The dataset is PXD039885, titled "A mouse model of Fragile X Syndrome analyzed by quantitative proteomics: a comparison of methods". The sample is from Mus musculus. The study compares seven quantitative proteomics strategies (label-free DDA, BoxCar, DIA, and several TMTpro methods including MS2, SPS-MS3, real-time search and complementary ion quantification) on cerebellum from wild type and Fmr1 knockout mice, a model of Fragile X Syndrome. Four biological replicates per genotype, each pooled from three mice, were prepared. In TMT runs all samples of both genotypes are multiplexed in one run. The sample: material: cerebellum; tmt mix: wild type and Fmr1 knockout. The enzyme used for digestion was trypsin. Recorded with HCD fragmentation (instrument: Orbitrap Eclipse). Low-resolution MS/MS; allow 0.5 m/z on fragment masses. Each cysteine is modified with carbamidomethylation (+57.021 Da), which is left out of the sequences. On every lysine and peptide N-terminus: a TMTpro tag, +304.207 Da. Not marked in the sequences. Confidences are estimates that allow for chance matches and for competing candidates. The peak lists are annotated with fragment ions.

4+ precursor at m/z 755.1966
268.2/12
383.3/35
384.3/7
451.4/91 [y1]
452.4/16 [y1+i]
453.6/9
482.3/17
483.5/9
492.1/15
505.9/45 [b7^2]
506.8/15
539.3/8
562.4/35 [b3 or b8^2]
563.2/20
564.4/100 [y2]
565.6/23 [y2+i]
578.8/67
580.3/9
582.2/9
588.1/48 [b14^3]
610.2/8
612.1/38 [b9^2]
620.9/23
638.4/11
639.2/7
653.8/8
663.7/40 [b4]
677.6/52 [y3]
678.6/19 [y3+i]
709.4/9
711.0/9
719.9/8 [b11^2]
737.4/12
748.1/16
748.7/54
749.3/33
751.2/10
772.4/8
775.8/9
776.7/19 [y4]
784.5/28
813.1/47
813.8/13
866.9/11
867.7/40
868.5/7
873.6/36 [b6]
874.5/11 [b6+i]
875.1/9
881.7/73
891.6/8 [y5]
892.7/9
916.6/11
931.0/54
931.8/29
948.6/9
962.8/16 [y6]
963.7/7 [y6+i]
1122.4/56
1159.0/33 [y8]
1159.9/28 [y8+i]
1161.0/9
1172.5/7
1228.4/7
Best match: SGLTPLHLVSQEGHVPVADVLIK (0.99)
Chemical formula: C125[13C]14H231N31[15N]4O38; Calculated mass: 3016.7570 Da; Precursor mass error: +0.1 ppm; Explained intensity: 44%; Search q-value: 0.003; Species: Mus musculus